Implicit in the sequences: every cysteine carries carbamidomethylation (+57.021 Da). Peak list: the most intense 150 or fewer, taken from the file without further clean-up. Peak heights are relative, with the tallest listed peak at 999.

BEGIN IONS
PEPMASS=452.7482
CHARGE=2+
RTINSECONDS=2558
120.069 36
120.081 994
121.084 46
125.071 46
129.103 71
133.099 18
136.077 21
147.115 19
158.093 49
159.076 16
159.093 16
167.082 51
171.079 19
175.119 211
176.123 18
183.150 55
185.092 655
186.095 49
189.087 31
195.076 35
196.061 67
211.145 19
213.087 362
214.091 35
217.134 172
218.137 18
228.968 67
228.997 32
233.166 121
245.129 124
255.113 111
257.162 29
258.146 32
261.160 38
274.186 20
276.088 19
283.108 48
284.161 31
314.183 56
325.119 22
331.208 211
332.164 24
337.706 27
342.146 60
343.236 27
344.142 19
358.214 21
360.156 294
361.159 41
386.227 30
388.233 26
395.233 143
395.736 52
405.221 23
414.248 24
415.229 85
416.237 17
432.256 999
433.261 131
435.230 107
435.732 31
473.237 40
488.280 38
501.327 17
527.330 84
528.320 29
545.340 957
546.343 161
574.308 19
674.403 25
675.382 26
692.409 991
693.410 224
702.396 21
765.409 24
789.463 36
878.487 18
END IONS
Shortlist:
#1 DPFLTGVR (confident)
Modifications: none
Monoisotopic mass: 903.4814 Da
Mass error: +0.5 ppm
Explained intensity: 87%
Interpreted peaks: 120.081: immonium F; 121.084: immonium F+i; 158.093: y1-NH3; 159.076: internal TG; 175.119: y1; 176.123: y1+i; 185.092: a2; 186.095: a2+i; 195.076: b2-H2O; 213.087: b2; 214.091: b2+i; 217.134: internal PF-CO; 218.137: internal PF-CO+i; 233.166: internal FL-CO; 245.129: internal PF; 257.162: y2-NH3; 258.146: internal TGV; 261.160: internal FL; 274.186: y2; 314.183: y3-NH3; 331.208: y3; 332.164: a3; 337.706: y6-H2O²⁺; 342.146: b3-H2O; 358.214: internal PFL; 360.156: b3; 361.159: b3+i; 386.227: y7-H2O²⁺; 395.233: y7²⁺; 395.736: y7²⁺+i; 414.248: y4-H2O; 415.229: y4-NH3; 416.237: y4-NH3+i; 432.256: y4; 433.261: y4+i; 473.237: b4; 527.330: y5-H2O; 528.320: y5-NH3; 545.340: y5; 546.343: y5+i; 674.403: y6-H2O; 675.382: y6-NH3; 692.409: y6; 693.410: y6+i; 789.463: y7

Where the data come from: Recorded for this sample: organism: Metallosphaera javensis and Candidatus Micrarchaeota ARM-1; material: whole cells; treatment: co-culture with symbiont ARM-1. The proteins were cleaved with trypsin. Run on Orbitrap Exploris 480, fragmented with HCD.